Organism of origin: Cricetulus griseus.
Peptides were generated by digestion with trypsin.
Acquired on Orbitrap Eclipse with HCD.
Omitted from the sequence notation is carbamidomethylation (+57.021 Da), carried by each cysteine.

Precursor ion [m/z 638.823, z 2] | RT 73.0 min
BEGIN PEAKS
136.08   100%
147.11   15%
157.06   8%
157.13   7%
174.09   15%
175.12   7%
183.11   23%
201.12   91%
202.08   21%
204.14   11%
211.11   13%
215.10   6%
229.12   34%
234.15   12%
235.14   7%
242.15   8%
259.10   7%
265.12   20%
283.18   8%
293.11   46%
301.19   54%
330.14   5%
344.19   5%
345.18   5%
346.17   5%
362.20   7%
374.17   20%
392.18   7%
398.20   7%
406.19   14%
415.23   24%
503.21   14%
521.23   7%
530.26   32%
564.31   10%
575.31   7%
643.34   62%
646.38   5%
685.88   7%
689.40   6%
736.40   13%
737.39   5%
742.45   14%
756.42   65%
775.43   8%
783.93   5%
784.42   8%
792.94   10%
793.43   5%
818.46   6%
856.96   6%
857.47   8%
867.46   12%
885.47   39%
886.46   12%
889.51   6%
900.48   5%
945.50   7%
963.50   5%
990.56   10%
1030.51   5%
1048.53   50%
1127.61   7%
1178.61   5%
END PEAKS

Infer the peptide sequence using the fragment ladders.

A neutral mass of 1275.631 Da follows from the precursor at m/z 638.823 with charge 2+.

From the C-terminus, the y series, with water plus one proton (19.018) as its origin:
y1 147.11: +128.09 = K
y2 204.14: +57.03 = G
y3 301.19: +97.05 = P
y4 415.23: +114.04 = N
y5 530.26: +115.03 = D
y6 643.34: +113.08 = L/I
y7 756.42: +113.08 = L/I
y8 885.47: +129.05 = E
y9 1048.53: +163.06 = Y
What is left from the last y ion to MH+: 228.11 = a gap that could be D + L/I, or E + V, or M + P

Stepping through the b ions from the N-terminus, beginning from a proton (1.007):
b2 229.12: +228.11 = a gap that could be D + L/I, or E + V, or M + P
b3 392.18: +163.06 = Y
b4 521.23: +129.05 = E

From these steps alone: [228.11 Da]YELLDNPGK. Any L could be I.

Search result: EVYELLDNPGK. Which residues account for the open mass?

228.11: EV, 228.111 by calculation
Whole peptide: calculated 1275.635 Da, measured 1275.631.

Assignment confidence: 0.99
Assigned peaks:
147.11  y1
204.14  y2
301.19  y3
415.23  y4
530.26  y5
643.34  y6
756.42  y7
885.47  y8
1048.53  y9
229.12  b2
392.18  b3
521.23  b4
283.18  y3-H2O
398.20  y4-NH3
867.46  y8-H2O
1030.51  y9-H2O
211.11  b2-H2O
374.17  b3-H2O
503.21  b4-H2O
201.12  a2
265.12  YE-CO internal
293.11  YE internal
406.19  YEL internal
136.08  immonium Y